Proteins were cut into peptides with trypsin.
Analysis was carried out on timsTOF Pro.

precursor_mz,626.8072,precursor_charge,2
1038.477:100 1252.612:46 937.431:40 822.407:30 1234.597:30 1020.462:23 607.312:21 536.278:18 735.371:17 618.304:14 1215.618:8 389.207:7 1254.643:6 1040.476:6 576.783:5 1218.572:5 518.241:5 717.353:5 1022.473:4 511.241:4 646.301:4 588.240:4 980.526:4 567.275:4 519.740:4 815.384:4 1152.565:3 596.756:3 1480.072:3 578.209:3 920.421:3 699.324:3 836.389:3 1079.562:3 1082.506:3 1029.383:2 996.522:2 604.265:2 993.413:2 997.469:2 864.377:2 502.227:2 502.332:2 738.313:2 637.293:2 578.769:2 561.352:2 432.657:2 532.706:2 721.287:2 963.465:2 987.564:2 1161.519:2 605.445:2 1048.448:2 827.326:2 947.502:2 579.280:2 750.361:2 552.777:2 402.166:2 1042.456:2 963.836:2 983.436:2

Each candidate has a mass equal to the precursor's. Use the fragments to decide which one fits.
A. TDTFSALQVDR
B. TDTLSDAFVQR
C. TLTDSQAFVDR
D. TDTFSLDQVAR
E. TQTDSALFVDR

C
Tally of matched b and y ions: 2 for A, 3 for B, 11 for C, 0 for D and 5 for E.

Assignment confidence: 0.99
Annotated peaks: 389.207 -> y3, 518.241 -> b5, 519.740 -> y9++, 536.278 -> y4, 567.275 -> y10-H2O++, 607.312 -> y5, 618.304 -> precursor-NH3++, 646.301 -> b6, 699.324 -> b7-H2O, 717.353 -> y6-H2O, 735.371 -> y6, 822.407 -> y7, 920.421 -> y8-NH3, 937.431 -> y8, 963.465 -> b9, 1020.462 -> y9-H2O, 1038.477 -> y9, 1252.612 -> precursor